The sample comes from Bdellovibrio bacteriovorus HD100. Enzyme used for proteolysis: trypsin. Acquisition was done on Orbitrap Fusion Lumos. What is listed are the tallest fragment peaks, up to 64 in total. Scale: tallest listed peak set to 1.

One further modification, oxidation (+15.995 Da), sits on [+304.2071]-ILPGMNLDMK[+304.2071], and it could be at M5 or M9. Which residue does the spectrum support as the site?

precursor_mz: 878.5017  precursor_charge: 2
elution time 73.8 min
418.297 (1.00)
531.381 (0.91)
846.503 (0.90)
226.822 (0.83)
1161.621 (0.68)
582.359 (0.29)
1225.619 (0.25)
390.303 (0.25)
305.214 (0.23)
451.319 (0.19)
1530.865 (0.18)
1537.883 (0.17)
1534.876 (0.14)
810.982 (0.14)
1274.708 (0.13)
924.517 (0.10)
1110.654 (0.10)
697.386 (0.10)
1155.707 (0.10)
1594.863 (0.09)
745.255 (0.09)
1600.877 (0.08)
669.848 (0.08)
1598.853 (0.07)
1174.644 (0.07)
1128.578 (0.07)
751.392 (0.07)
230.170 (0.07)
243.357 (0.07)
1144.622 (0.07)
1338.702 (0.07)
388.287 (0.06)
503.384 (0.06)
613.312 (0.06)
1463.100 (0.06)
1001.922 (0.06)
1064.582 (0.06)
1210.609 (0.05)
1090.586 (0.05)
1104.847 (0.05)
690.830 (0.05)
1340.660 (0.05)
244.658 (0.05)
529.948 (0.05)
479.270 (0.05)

It sits on M5: [+304.2071]-ILPGM[+15.9949]NLDMK[+304.2071]. Modification at M5 explains y2 at 582.359, y3 at 697.386 and y5 at 924.517; modification at M9 does not.

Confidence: confident, 99%
Ions assigned:
ion	m/z
whole tag	305.214
a1	390.303
b1	418.297
y1	451.319
a2	503.384
b2	531.381
y2	582.359
y8++	613.312
y3	697.386
precursor-CH4SO++	846.503
y5	924.517
y7	1128.578
y8-CH4SO	1161.621
b8	1174.644
y8	1225.619
y9-CH4SO	1274.708
y9	1338.702